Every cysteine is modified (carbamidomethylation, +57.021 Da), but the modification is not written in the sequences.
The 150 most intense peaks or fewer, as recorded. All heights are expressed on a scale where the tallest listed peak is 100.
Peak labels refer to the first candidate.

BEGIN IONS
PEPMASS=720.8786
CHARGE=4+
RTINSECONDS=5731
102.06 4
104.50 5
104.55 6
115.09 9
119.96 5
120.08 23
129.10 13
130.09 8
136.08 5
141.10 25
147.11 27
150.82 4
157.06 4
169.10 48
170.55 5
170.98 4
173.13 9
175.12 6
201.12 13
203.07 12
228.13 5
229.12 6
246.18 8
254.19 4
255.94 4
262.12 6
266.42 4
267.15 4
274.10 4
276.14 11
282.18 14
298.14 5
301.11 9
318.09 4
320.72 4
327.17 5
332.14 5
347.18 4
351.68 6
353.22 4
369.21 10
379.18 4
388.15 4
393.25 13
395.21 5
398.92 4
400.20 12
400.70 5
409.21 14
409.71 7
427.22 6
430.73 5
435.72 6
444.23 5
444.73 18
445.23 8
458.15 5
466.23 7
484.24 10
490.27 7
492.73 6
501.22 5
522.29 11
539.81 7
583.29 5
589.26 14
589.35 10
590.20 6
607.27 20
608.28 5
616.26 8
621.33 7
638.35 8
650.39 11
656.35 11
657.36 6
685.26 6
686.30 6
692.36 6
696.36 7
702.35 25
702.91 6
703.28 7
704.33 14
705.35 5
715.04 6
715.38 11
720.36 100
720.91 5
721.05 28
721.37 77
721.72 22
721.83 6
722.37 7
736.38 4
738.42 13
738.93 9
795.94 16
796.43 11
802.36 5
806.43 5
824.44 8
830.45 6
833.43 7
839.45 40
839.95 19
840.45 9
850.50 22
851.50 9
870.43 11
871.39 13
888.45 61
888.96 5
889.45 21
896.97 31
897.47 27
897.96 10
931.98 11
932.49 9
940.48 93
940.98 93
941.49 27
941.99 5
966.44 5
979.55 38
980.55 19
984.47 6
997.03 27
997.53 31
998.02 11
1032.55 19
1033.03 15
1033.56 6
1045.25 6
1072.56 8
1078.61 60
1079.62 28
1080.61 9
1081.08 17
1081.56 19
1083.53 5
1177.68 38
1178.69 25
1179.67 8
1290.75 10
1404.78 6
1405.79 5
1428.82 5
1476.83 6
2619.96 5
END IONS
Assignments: y1 +K 147.11, y2 +V 246.18, y3 +F 393.25, y4 +E 522.29, y5 +K 650.39, y7 +SL 850.50, y8 +E 979.55, y9 +V 1078.61, y9^2 539.81, y10 +V 1177.68, y10^2 589.35, y11 +L 1290.75, y12 +N 1404.78, y12^2 702.91, y13^2 +A 738.42, y14^2 +D 795.94, y15^2 +S 839.45, y16^2 +D 896.97, y17^2 +S 940.48, y18^2 +L 997.03, y19^2 +A 1032.55, y20^2 +P 1081.08, b2 +M[Oxidation]K 276.14, b5 +TET 607.27, b7^2 +LP 409.21, b8 +A 888.45, b8^2 444.73, y1-H2O 129.10, y1-NH3 130.09, y15-H2O^2 830.45, y17-NH3^2 931.98, y20-NH3^2 1072.56, b5-H2O 589.26, b6-H2O 702.35, b6-H2O^2 351.68, b7-H2O^2 400.20, b8-CH4SO 824.44, b8-H2O 870.43, b8-H2O^2 435.72, int. PA-CO 141.10, int. PA 169.10, int. LS-CO 173.13, int. LS 201.12, int. SD 203.07, int. NL 228.13, int. VE 229.12, int. SDA 274.10, int. LPA 282.18, int. DAN 301.11, int. DSD 318.09, int. TET 332.14, int. PALS 369.21, int. SDAN 388.15, int. TETL 445.23, int. PALSD 484.24, Imm-E 102.06, Imm-F 120.08, b7-H2O^2 isotope 400.70, b7^2 isotope 409.71, b5 isotope 608.28, y13^2 isotope 738.93, y14^2 isotope 796.43, y15^2 isotope 839.95, y15^2 2nd isotope 840.45, b8 isotope 889.45, y16^2 isotope 897.47, y16^2 2nd isotope 897.96, y17^2 isotope 940.98, y17^2 2nd isotope 941.49, y17^2 3rd isotope 941.99, y8 isotope 980.55, y18^2 isotope 997.53, y18^2 2nd isotope 998.02, y9 isotope 1079.62, y10 isotope 1178.69, y12 isotope 1405.79
Ranked matches:
  M[Oxidation]KTETLPALSDSDANLVVESLKEFVK: 0.99
Elemental formula: C126H210N30O44S
Monoisotopic mass: 2879.4838 Da
Backbone bonds with an ion: 21 of 25
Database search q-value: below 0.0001
Precursor neutral mass: 2879.485 Da
Order taken from the database: M1-K2, T3-T5, S20-L21

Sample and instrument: The sample was taken from Marchantia polymorpha. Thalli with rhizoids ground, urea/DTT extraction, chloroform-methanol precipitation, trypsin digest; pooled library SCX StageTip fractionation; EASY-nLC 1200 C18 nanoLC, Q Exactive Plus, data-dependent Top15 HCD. The sample: run type: fraction series; material: thallus with rhizoids; pooled conditions: Tak-1, Tak-2, Mpfer-1, Mpmri-1; extract: strong cation exchange fractionation; fraction: SCX fraction 8. The digest was prepared with trypsin. Peptides were fragmented with HCD and the spectra were recorded on Q Exactive Plus.